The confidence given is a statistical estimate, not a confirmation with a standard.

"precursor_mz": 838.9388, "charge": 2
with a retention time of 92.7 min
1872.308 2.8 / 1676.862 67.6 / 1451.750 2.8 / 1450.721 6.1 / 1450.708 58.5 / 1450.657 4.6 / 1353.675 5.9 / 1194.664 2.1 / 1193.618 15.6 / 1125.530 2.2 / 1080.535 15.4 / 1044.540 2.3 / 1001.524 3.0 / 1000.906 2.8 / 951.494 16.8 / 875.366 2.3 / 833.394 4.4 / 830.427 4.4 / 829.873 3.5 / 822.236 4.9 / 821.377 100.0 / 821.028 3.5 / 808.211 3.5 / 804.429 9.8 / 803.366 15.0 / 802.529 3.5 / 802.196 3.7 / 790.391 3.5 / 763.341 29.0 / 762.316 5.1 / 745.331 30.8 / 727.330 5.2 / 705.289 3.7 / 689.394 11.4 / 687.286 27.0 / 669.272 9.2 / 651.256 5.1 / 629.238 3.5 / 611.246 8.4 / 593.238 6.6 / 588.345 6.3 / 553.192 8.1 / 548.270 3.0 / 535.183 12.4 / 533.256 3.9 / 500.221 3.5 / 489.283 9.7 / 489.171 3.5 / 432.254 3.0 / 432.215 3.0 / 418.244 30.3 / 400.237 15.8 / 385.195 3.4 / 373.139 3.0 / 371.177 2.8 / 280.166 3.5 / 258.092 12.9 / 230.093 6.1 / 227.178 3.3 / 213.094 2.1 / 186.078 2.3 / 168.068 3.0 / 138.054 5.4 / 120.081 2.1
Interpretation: LIPC[Carbamidomethyl]IEFDTVGAVSR [confident]
Modifications: carbamidomethylation on C4
Formula: C74H121N19O23S
Theoretical neutral mass: 1675.8603 Da
Error: +1.6 ppm
Share of listed intensity explained: 25%
Bond coverage: 9 of 14
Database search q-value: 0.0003
Measured neutral mass: 1675.863 Da
Peptide ends: one end was not made by the enzyme
Order not shown by the fragments: P3-C4, A12-R15
Peak assignments: 120.08 imm. F, 227.18 b2+, 371.18 IPC[Carbamidomethyl] internal, 432.25 y4+, 489.28 y5+, 500.22 PC[Carbamidomethyl]IE internal, 588.35 y6+, 689.39 y7+, 762.32 PC[Carbamidomethyl]IEFD internal, 804.43 y8+, 830.43 prec-NH3++, 951.49 y9+, 1080.54 y10+, 1193.62 y11+, 1450.71 y13+

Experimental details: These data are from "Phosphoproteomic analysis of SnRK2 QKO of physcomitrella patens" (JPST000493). Sample details: organism: Physcomitrella patens. Protease: trypsin. Spectrometer: TripleTOF 5600.